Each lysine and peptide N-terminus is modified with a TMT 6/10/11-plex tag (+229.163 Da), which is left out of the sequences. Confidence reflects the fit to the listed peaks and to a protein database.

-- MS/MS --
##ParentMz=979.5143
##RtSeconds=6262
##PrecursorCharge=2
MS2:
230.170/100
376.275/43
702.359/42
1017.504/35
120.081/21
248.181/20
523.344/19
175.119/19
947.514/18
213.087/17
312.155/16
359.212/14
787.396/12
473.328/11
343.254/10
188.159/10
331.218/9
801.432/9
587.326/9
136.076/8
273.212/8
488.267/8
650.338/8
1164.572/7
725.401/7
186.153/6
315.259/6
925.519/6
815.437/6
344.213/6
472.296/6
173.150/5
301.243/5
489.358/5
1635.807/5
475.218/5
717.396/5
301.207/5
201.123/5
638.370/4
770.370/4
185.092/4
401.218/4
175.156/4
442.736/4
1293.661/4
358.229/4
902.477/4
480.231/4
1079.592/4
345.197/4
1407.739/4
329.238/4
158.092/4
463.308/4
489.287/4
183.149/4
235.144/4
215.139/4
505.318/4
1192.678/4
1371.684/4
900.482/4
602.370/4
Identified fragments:
y1 +K 376.28
y2 +F 523.34
y3 +D 638.37
y4 +S 725.40
y6 +SL 925.52
b1 +E 359.21
b2 +L 472.30
b3 +D 587.33
b5 +DL 815.44
y8-CH4SO 1079.59
y9-CH4SO 1192.68
b11-CH4SO 1371.68
a1 331.22
p-CH4SO^2 947.51
F immonium 120.08
whole tag 230.17
Candidate: ELDDLM(ox)ASLSDFK
Certainty: 99%
Mods: oxidation on M6 | Calculated monoisotopic mass: 1957.0120 Da | Error: +1.0 ppm | Bond coverage: 9 of 12 | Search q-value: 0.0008 | Neutral mass: 1957.014 Da | Order not fixed by the main ion series: D4-L5, M6-A7, S8-L9

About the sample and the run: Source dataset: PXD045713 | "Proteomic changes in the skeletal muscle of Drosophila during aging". Sample: Drosophila melanogaster. Experimental condition: run type: fraction series; strain: w1118; material: thorax (skeletal muscle), male; mixed conditions: age 1 week and 8 weeks; fraction: 14. Cleavage enzyme: trypsin. Instrument = Orbitrap Fusion; fragmentation = HCD.